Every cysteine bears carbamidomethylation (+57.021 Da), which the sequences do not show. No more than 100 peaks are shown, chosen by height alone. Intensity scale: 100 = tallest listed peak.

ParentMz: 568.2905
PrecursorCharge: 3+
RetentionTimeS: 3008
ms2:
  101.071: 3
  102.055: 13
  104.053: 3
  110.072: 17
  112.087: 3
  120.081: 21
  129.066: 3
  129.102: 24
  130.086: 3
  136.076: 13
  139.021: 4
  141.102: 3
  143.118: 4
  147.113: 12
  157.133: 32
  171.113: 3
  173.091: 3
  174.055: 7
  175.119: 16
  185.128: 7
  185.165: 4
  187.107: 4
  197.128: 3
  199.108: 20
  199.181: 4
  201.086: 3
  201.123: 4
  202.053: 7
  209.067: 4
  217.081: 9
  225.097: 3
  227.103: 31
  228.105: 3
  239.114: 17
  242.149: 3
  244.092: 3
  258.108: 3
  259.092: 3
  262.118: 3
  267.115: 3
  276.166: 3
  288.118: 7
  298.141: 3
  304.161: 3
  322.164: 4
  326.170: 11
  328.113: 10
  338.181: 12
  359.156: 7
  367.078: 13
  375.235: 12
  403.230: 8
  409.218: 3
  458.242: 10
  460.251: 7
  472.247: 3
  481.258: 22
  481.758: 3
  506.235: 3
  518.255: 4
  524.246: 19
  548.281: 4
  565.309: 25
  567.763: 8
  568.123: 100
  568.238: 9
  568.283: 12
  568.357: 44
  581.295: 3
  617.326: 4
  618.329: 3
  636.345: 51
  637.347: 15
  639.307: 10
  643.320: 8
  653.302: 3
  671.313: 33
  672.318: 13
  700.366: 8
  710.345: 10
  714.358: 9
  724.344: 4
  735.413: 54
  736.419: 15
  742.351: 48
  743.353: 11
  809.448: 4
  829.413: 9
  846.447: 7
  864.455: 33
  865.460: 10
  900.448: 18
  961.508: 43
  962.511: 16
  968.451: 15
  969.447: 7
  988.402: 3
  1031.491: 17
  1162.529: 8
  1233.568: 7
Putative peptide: THVADFAPEVAW[+3.9949]VTR
Confidence: fairly high, 90%
Modified residues: oxidation to kynurenine on W12
Molecular formula: C77H115N21O23
Mass error: +1.3 ppm
Intensity explained: 57%
Backbone bonds with an ion: 13 of 14
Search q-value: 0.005
Measured neutral mass: 1701.850 Da
Annotated peaks:
| m/z | ion |
|---|---|
| 735.41 | y6 |
| 636.35 | y5 |
| 742.35 | b7 |
| 961.51 | y8 |
| 864.46 | y7 |
| 671.31 | b6 |
| 227.10 | int(PE) |
| 565.31 | y4 |
| 481.26 | y8++ |
| 120.08 | Imm-F |
| 199.11 | int(PE-CO) |
| 524.25 | b5 |
| 110.07 | Imm-H |
| 239.11 | b2 |
| 175.12 | y1 |
| 962.51 | y8 iso1 |
| 736.42 | y6 iso1 |
| 637.35 | y5 iso1 |
| 968.45 | b9 |
| 672.32 | b6 iso1 |
| 102.06 | Imm-E |
| 338.18 | b3 |
| 375.24 | y3 |
| 743.35 | b7 iso1 |
| 326.17 | int(PEV) |
| 865.46 | y7 iso1 |
| 639.31 | y11-NH3++ |
| 714.36 | a7 |
| 643.32 | a6 |
| 969.45 | b9 iso1 |
| 846.45 | y7-H2O |
| 548.28 | y4-NH3 |
| 724.34 | b7-H2O |
| 201.12 | int(VT) |
| 143.12 | int(VA-CO) |
| 481.76 | y8++ iso1 |
| 409.22 | b4 |
| 112.09 | Imm-R-NH3 |
| 276.17 | y2 |
| 298.14 | int(APE) |
| 262.12 | int(AW[+3.9949]) |
| 653.30 | b6-H2O |
| 506.24 | b5-H2O |
| 171.11 | int(VA) |
| 228.11 | int(PE) iso1 |

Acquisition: Organism of origin: Homo sapiens. Sample conditions: material: right atrium biopsy; clinical group: mitral valve regurgitation; fraction: 10. Protein digestion was performed with trypsin. Instrument: Q Exactive (fragmentation by HCD).